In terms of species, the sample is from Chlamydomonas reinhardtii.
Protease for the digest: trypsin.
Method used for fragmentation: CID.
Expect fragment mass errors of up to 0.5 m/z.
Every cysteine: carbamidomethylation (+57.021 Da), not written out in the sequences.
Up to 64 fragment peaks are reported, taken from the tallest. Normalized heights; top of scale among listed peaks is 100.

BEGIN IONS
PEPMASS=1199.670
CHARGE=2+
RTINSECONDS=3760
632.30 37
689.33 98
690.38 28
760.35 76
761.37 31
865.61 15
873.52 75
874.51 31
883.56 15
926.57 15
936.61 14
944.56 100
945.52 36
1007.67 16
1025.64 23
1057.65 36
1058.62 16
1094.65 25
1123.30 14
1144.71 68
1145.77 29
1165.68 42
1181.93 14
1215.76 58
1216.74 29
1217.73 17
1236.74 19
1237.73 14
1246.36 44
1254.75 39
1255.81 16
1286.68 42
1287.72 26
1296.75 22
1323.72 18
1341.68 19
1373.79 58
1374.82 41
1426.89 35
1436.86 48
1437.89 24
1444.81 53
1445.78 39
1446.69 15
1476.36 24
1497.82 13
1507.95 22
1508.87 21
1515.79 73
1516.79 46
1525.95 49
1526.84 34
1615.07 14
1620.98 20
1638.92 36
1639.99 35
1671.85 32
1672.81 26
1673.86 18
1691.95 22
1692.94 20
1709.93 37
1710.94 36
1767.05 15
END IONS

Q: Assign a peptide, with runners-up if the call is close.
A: AGSLTLALGVAASAASLALAGGTIGER
Confidence in the match: 0.99
Alternative assignments: none

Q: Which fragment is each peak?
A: 632.30 y6, 689.33 y7, 690.38 y7 isotope, 760.35 y8, 761.37 y8 isotope, 865.61 b10-H2O, 873.52 y9, 874.51 y9 isotope, 883.56 b10, 926.57 a11 or y10-H2O, 936.61 b11-H2O, 944.56 y10, 945.52 y10 isotope, 1007.67 b12-H2O, 1025.64 b12, 1057.65 y11, 1058.62 y11 isotope, 1094.65 b13-H2O, 1144.71 y12, 1145.77 y12 isotope, 1165.68 b14-H2O, 1215.76 y13, 1216.74 y13 isotope, 1236.74 b15-H2O, 1237.73 b15-H2O isotope, 1254.75 b15, 1255.81 b15 isotope, 1286.68 y14, 1287.72 y14 isotope, 1323.72 b16-H2O, 1341.68 b16, 1373.79 y15, 1374.82 y15 isotope, 1436.86 b17-H2O, 1437.89 b17-H2O isotope, 1444.81 y16, 1445.78 y16 isotope, 1497.82 y17-H2O or a18, 1507.95 b18-H2O, 1508.87 b18-H2O isotope, 1515.79 y17, 1516.79 y17 isotope, 1525.95 b18, 1526.84 b18 isotope, 1615.07 y18, 1620.98 b19-H2O, 1638.92 b19, 1639.99 b19 isotope, 1671.85 y19, 1672.81 y19 isotope, 1691.95 b20-H2O, 1692.94 b20-H2O isotope, 1709.93 b20, 1710.94 b20 isotope, 1767.05 b21

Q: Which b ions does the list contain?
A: b10, b12, b15, b16, b18, b19, b20 and b21.

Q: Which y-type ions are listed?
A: y6, y7, y8, y9, y10, y11, y12, y13, y14, y15, y16, y17, y18 and y19.